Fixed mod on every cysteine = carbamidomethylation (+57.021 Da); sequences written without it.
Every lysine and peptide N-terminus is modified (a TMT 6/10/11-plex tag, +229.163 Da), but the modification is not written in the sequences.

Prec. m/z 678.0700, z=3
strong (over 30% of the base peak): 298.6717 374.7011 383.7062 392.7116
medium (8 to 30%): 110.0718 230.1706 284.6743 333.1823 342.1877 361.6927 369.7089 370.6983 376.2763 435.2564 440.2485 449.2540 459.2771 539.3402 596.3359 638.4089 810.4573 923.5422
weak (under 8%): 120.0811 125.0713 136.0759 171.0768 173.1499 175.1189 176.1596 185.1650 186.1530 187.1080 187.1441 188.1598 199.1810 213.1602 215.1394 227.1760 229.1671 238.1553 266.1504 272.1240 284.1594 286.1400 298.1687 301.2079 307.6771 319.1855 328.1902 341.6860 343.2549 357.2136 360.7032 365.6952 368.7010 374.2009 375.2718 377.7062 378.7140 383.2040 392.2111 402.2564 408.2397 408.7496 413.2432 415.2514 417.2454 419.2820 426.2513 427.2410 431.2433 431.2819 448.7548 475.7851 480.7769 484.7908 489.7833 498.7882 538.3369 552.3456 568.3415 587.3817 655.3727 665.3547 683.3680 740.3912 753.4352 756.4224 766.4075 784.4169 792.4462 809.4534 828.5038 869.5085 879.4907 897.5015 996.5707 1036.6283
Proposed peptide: ATGHSTLVLIGDVYK, almost certain, 99%
Intensity explained: 72%
Cleavages seen: 14 of 14
Source protein: Myomesin-1 (Myom1, Q62234)
Position in protein: 1307-1321
Protein's organism: Mus musculus
Observed mass: 2031.188 Da
Order taken from the database: none
Ions assigned:
110.0718	imm H
136.0759	imm Y
185.1650	int LV-CO
187.1441	int TL-CO
199.1810	int LI-CO
213.1602	int LV
215.1394	int TL
227.1760	int LI
230.1706	whole tag
272.1240	int GDV
286.1400	int IGD
298.6717	b(4)(2+)
301.2079	b(1)
333.1823	b(5)-H2O(2+)
342.1877	b(5)(2+)
376.2763	y(1)
383.7062	b(6)-H2O(2+)
392.7116	b(6)(2+)
402.2564	b(2)
431.2819	a(3)
440.2485	b(7)-H2O(2+)
449.2540	b(7)(2+)
459.2771	b(3)
489.7833	b(8)-H2O(2+)
498.7882	b(8)(2+)
539.3402	y(2)
568.3415	a(4)
596.3359	b(4)
638.4089	y(3)
655.3727	a(5)
665.3547	b(5)-H2O
683.3680	b(5)
753.4352	y(4)
756.4224	a(6)
766.4075	b(6)-H2O
784.4169	b(6)
792.4462	y(5)-H2O
810.4573	y(5)
869.5085	a(7)
879.4907	b(7)-H2O
897.5015	b(7)
923.5422	y(6)
996.5707	b(8)
1036.6283	y(7)

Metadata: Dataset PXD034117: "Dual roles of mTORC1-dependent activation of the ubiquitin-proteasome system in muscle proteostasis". The sample analysed here came from Mus musculus. Conditions of this sample: material: skeletal muscle. Protease for the digest: trypsin. Instrument used: Q Exactive HF.